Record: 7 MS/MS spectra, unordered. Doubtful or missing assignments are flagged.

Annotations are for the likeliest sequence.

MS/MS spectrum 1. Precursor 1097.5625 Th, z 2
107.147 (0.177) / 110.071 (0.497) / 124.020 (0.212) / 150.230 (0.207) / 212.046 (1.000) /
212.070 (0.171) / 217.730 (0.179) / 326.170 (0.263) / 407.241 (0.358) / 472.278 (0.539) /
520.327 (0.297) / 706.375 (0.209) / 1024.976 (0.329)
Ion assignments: 110.071 [immonium H], 326.170 [internal-PID], 407.241 [b4], 472.278 [y4], 520.327 [b5], 706.375 [b7]
Candidate peptides:
1. LGVHIADVSHYVTENSPIDK (prob. 60%)

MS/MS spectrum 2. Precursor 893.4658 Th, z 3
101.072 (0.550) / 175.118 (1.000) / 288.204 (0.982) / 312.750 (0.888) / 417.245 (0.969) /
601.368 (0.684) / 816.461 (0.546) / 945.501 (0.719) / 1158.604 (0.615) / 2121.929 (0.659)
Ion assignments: 101.072 [immonium Q], 175.118 [y1], 288.204 [y2], 417.245 [y3], 601.368 [y5], 816.461 [y7], 945.501 [y8]
Candidate peptides:
1. YSC[+71.0371]QLNQVQSLIVSVESQLAEIR (prob. 90%)

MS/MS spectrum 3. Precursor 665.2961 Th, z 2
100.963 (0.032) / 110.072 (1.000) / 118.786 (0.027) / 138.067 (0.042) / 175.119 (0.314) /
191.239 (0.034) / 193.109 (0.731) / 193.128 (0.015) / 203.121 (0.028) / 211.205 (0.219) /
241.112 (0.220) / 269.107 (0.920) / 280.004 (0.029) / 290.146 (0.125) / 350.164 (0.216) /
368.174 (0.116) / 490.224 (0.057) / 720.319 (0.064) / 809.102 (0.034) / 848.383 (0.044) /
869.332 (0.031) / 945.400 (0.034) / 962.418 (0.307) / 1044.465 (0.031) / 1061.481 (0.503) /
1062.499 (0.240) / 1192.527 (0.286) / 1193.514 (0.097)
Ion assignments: 110.072 [immonium H], 175.119 [y1], 241.112 [a2], 269.107 [b2], 290.146 [y2], 350.164 [b3-18], 368.174 [b3], 490.224 [y4], 720.319 [y6], 848.383 [y7], 945.400 [y8-17], 962.418 [y8], 1044.465 [y9-17], 1061.481 [y9], 1192.527 [y10]
Candidate peptides:
1. HMVNQTEAEDR (prob. 99%)

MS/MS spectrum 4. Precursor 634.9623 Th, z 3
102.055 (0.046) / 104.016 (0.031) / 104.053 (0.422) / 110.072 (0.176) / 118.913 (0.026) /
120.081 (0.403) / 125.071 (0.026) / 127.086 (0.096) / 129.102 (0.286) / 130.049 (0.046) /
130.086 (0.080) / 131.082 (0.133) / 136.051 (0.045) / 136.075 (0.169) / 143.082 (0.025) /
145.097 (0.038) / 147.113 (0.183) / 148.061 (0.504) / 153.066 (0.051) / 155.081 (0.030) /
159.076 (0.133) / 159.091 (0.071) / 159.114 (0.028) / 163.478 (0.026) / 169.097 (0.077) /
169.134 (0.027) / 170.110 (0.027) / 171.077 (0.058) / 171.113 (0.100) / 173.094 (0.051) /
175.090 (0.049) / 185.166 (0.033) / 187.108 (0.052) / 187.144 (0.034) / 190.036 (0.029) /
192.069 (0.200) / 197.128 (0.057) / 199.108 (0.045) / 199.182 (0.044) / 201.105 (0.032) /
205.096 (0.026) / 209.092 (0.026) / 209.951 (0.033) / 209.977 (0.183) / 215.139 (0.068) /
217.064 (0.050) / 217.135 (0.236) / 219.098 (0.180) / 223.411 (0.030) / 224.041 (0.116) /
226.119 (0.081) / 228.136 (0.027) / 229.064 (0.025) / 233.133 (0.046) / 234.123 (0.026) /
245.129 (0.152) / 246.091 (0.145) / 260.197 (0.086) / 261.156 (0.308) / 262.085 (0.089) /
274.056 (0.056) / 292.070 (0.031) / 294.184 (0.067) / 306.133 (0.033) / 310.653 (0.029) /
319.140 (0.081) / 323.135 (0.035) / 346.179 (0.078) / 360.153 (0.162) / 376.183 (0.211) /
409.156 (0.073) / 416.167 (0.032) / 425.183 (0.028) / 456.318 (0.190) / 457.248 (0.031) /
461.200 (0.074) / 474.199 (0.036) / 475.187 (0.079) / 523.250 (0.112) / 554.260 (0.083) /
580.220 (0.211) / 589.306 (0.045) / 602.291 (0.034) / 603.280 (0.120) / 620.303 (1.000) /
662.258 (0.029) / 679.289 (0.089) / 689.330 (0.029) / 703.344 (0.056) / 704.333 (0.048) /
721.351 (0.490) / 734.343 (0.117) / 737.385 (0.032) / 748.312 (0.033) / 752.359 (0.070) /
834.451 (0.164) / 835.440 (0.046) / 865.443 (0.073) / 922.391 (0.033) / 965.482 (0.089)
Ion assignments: 104.053 [immonium M], 120.081 [immonium F], 129.102 [y1-18], 130.086 [y1-17], 131.082 [y2^2+], 147.113 [y1], 159.114 [internal-VS-28], 169.097 [internal-VS-18], 171.113 [internal-TP-28], 187.108 [internal-VS], 187.144 [internal-IT-28], 197.128 [internal-IT-18], 199.108 [internal-TP], 205.096 [internal-FG], 215.139 [internal-IT], 217.135 [internal-PF-28], 245.129 [internal-PF], 261.156 [y2], 262.085 [b2], 310.653 [y5^2+], 319.140 [internal-NFG], 346.179 [internal-MIT], 360.153 [internal-PFD], 376.183 [y3], 409.156 [b3], 461.200 [internal-TPFD], 474.199 [internal-PFDN], 523.250 [y4], 580.220 [b5], 602.291 [y5-18], 603.280 [y5-17], 620.303 [y5], 662.258 [b6-17], 679.289 [b6], 703.344 [y6-18], 704.333 [y6-17], 721.351 [y6], 748.312 [b7-18], 965.482 [y8]
Candidate peptides:
1. M[Oxidation]NFGNVSTAMITPFDNK (prob. 99%)

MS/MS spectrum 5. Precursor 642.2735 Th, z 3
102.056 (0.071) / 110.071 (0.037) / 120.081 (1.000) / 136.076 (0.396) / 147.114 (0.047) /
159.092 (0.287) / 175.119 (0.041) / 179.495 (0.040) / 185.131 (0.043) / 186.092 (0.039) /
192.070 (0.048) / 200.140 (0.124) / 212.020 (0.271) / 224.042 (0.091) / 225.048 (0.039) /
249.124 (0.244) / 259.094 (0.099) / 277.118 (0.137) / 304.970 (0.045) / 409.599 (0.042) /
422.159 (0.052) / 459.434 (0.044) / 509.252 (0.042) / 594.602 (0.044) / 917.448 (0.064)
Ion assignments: 102.056 [immonium E], 110.071 [immonium H], 120.081 [immonium F], 136.076 [immonium Y], 147.114 [y1], 249.124 [a2], 259.094 [internal-EE], 277.118 [b2], 422.159 [internal-EEY], 509.252 [y4-17], 917.448 [y7]
Candidate peptides:
1. FEEEYYM[Oxidation]YLDQNHK (prob. 60%)

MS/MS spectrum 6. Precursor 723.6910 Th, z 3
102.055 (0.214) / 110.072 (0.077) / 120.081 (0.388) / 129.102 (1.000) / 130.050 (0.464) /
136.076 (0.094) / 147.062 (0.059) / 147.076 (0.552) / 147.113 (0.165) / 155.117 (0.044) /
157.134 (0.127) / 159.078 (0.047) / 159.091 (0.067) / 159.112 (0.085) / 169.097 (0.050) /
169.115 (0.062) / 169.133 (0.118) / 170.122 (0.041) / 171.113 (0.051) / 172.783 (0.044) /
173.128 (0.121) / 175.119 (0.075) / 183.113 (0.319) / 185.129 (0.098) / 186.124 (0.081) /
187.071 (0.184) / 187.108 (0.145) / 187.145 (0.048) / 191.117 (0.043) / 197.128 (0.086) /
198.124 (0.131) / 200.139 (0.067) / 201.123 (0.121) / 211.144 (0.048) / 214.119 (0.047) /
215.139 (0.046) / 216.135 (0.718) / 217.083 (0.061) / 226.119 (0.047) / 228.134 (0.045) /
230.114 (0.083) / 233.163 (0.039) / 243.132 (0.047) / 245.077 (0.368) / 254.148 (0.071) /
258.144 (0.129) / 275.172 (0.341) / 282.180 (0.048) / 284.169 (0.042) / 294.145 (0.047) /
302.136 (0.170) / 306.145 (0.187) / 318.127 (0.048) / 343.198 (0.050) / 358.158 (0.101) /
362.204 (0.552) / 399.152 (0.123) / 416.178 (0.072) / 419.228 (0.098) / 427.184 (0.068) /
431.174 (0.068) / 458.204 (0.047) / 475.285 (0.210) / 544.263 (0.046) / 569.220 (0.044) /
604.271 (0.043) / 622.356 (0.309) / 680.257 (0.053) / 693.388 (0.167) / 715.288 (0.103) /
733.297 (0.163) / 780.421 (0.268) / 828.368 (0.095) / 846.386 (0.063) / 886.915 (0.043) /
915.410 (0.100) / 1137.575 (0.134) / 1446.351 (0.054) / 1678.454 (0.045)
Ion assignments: 102.055 [immonium E], 120.081 [immonium F], 130.050 [y1-17], 147.076 [y1], 230.114 [b2], 258.144 [y2-17], 275.172 [y2], 302.136 [internal-SVD], 306.145 [internal-SAF], 318.127 [internal-EST], 358.158 [internal-DEL], 362.204 [y3], 399.152 [b4-17], 416.178 [b4], 419.228 [internal-LSAF], 431.174 [internal-SVDE], 475.285 [y4], 622.356 [y5], 693.388 [y6], 715.288 [b7-18], 733.297 [b7], 780.421 [y7], 828.368 [b8-18], 846.386 [b8], 915.410 [b9-18], 1137.575 [y10]
Candidate peptides:
1. QTGESTEISVDELSAFISKQ (prob. 99%)

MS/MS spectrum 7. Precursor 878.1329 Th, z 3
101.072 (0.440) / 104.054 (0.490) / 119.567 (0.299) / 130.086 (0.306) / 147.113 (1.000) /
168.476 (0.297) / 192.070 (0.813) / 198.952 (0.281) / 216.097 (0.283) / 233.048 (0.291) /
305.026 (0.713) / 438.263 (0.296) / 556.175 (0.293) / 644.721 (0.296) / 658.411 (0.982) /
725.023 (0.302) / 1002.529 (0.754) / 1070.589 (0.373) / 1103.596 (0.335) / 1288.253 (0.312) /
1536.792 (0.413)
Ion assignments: 101.072 [immonium Q], 104.054 [immonium M], 130.086 [y1-17], 147.113 [y1], 216.097 [internal-SQ], 438.263 [b5-18], 658.411 [y6], 1070.589 [b11], 1103.596 [y10]
Candidate peptides:
1. LGLTASQISQALMSQTSQEPLTTVK (prob. 60%)

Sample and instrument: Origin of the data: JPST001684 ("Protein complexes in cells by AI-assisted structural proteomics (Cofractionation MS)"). The sample was prepared from Bacillus subtilis subsp. subtilis str. 168. Proteolytic enzyme: trypsin. Mass spectrometer used: Q Exactive.